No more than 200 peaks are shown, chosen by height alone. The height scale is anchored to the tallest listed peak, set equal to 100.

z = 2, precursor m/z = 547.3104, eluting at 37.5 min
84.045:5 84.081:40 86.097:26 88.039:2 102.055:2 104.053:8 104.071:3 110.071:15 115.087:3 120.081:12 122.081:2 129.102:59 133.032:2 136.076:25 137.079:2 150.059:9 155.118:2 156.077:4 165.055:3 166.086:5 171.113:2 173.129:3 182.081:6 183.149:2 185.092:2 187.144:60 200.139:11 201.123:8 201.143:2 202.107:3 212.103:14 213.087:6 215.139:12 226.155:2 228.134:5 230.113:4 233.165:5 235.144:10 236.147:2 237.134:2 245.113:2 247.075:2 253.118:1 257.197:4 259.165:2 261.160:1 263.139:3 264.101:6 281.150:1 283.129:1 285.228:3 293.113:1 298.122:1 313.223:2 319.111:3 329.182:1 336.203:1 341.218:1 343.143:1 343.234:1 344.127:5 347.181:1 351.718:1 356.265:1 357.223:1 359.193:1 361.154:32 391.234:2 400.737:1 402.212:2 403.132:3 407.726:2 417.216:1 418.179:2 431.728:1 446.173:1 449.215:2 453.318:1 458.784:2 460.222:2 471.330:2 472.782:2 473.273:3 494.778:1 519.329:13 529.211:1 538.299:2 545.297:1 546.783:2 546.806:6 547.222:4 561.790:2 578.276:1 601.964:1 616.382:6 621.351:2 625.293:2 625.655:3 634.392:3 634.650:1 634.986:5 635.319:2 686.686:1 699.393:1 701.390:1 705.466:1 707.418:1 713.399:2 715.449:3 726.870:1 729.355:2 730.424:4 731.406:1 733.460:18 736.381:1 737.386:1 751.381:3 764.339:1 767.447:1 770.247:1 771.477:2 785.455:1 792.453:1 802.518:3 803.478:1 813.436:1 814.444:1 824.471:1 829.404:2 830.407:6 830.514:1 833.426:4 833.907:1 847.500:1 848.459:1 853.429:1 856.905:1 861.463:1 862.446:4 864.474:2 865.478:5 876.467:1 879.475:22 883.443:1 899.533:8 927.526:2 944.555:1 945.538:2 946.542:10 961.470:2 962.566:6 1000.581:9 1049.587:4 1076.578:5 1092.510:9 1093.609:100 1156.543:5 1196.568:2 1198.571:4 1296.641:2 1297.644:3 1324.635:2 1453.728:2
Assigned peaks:
* 150.06 = y1
* 264.10 = y2
* 361.15 = y3
* 460.22 = y4
* 751.38 = y6
* 879.48 = y7
* 215.14 = b2
* 343.23 = b3
* 471.33 = b4
* 634.39 = b5
* 733.46 = b6
* 830.51 = b7
* 944.56 = b8
* 472.78 = b8 2+
* 247.08 = y2-NH3
* 343.14 = y3-H2O
* 344.13 = y3-NH3
* 862.45 = y7-NH3
* 431.73 = y7-NH3 2+
* 453.32 = b4-H2O
* 616.38 = b5-H2O
* 715.45 = b6-H2O
* 927.53 = b8-NH3
* 187.14 = a2
* 705.47 = a6
* 802.52 = a7
* 538.30 = precursor-H2O 2+
* 1093.61 = precursor
* 391.23 = KYV internal
* 519.33 = KKYV internal
* 84.08 = imm(K-NH3)
* 86.10 = imm(L/I)
* 104.05 = imm(M)
* 136.08 = imm(Y)
* 137.08 = imm(Y) isotope
Rank 1: TIKKYVPNM
Assignment confidence: confident, 99%
Modified residues: none; Theoretical neutral mass: 1092.6002 Da; Precursor error: +5.6 ppm; Bond coverage: 7 of 8; Source protein: E3 ubiquitin-protein ligase MYCBP2 (MYCBP2, O75592); Taxon: Homo sapiens; Residues the ladder does not order: T1-I2

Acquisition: Species listed for the study: Homo sapiens and Human immunodeficiency virus 1. The study examines how HLA-C*12:02-restricted CD8+ T cells select an HIV-1 Pol escape mutant (PolV472A) and how KIR2DL2+ NK cells recognise cells infected with it. HLA class I immunopeptidomes were profiled from CD4.221-C*12:02 cells infected with wild-type NL4-3 or the PolV472A mutant virus, each sample split into odd and even HPLC fraction pools. Recorded for this sample: strain: CD4.221-C*12:02; material: B lymphoblastoid cells; treatment: HIV-1 NL4-3 PolV472A infection; genotype: virus Pol V472A mutant; time: 3 days post infection; extract: HLA class I peptides (W6/32 immunoprecipitation); fraction: odd fraction pool. Digestion: none; peptides measured without protease treatment. The spectra were recorded on Q Exactive HF.